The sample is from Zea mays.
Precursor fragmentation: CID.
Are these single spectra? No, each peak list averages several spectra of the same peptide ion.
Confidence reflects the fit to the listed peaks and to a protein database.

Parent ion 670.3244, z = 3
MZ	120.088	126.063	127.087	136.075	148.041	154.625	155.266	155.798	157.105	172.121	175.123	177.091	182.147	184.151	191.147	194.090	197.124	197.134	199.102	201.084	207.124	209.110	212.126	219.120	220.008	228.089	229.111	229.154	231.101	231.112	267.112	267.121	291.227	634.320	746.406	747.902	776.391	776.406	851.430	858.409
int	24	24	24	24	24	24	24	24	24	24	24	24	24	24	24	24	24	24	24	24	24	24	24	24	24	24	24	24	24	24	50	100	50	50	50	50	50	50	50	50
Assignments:
m/z 175.123: y1
m/z 851.430: y8
m/z 747.902: y15 2+
m/z 776.406: y16 2+
m/z 157.105: y1-H2O
m/z 231.112: b2-CH4SO
m/z 267.112: a2
m/z 136.075: immonium Y
Sequence: M[Oxidation]FYGPGAAYALFAGKDASR
Assignment confidence: 0.60
Other possibilities: something else (0.40)